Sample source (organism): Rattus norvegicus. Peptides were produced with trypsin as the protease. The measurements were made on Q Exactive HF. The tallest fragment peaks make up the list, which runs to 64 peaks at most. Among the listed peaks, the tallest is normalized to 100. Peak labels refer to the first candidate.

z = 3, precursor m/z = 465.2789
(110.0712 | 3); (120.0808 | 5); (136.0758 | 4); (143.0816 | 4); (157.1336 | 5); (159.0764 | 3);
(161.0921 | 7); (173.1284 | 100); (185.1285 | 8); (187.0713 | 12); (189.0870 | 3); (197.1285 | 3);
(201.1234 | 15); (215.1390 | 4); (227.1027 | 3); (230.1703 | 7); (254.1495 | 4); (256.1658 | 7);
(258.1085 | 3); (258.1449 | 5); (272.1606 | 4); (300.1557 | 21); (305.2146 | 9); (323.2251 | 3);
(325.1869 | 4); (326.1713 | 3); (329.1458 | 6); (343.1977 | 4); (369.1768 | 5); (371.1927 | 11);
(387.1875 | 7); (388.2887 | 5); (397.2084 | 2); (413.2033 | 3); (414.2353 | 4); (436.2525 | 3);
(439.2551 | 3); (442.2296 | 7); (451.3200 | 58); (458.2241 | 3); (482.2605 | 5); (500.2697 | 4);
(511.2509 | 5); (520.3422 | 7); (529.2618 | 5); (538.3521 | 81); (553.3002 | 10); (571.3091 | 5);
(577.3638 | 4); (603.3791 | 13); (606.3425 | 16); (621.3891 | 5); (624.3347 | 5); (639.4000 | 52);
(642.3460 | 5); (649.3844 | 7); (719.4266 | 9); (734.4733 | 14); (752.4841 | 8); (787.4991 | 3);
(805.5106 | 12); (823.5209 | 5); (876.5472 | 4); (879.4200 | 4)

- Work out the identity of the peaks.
  451.3200 y1 +K[TMTpro] | 538.3521 y2 +S | 639.4000 y3 +T | 752.4841 y4 +L | 823.5209 y5 +A | 201.1234 b2 +SL | 258.1449 b3 +G | 387.1875 b4 +E | 500.2697 b5 +I | 571.3091 b6 +A | 642.3460 b7 +A | 520.3422 y2-18 | 621.3891 y3-18 | 734.4733 y4-18 | 805.5106 y5-18 | 876.5472 y6-18 | 369.1768 b4-18 | 482.2605 b5-18 | 553.3002 b6-18 | 624.3347 b7-18 | 173.1284 a2 | 143.0816 AA internal | 157.1336 IA-28 internal | 159.0764 GE-28 internal | 161.0921 TS-28 internal | 185.1285 IA internal | 187.0713 GE internal | 189.0870 TS internal | 197.1285 LT-18 internal | 215.1390 LT internal | 256.1658 IAA internal | 300.1557 LGE internal | 371.1927 GEIA internal | 305.2146 tag ion

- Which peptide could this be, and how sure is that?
  1. SLGEIAALTSK[TMTpro], probability 0.99

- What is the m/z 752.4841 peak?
  You are looking at y4 at m/z 752.4841, which corresponds to the last 4 residues (LTSK), charge 1+.

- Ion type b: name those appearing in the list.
  b2, b3, b4, b5, b6 and b7.

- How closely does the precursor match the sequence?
  The error is 0.0 ppm relative to the theoretical m/z of 465.2789.

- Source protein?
  Vinculin (Vcl, P85972), residues 434 to 444.